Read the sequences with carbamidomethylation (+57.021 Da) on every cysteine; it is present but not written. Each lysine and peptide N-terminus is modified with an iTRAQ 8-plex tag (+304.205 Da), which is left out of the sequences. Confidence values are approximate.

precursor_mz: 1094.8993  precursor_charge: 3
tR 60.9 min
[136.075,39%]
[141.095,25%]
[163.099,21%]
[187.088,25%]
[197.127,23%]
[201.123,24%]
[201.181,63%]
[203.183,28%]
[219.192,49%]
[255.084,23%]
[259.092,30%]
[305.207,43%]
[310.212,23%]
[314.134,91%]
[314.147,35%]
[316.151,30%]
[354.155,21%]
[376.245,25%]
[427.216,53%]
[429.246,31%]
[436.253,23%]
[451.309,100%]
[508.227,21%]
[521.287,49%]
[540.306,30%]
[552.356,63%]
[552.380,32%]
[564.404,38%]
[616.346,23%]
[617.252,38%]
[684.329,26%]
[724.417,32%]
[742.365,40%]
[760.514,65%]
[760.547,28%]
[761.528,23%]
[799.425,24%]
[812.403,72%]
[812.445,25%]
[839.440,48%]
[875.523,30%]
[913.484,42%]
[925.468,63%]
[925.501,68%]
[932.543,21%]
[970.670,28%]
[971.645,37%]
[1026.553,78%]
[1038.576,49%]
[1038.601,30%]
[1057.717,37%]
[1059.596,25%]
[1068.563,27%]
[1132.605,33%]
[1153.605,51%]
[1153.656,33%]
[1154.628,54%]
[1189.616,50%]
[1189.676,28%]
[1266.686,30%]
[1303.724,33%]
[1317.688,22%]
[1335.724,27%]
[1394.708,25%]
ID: TDYQLIDISEDGFVSLLTEN[+0.9840]GN[+0.9840]TK (70%); TDYQLIDISEDGFVSLLTENGN[+0.9840]TK via the M+1 peak (15%)
Annotation (first sequence):
451.31  y1
552.36  y2
724.42  y4
839.44  y5
521.29  b2
812.40  b4
925.50  b5
1038.58  b6
1153.61  b7
1266.69  b8
1335.72  b9-H2O
316.15  int. DIS
136.08  Imm-Y

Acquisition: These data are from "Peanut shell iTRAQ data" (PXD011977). Biological source: Arachis hypogaea. Recorded for this sample: run type: fraction series; material: shell; extract: high-pH reversed-phase peptide fraction; itraq channels: mixed treatment conditions. Digestion protease: trypsin. For these measurements the instrument was TripleTOF 5600.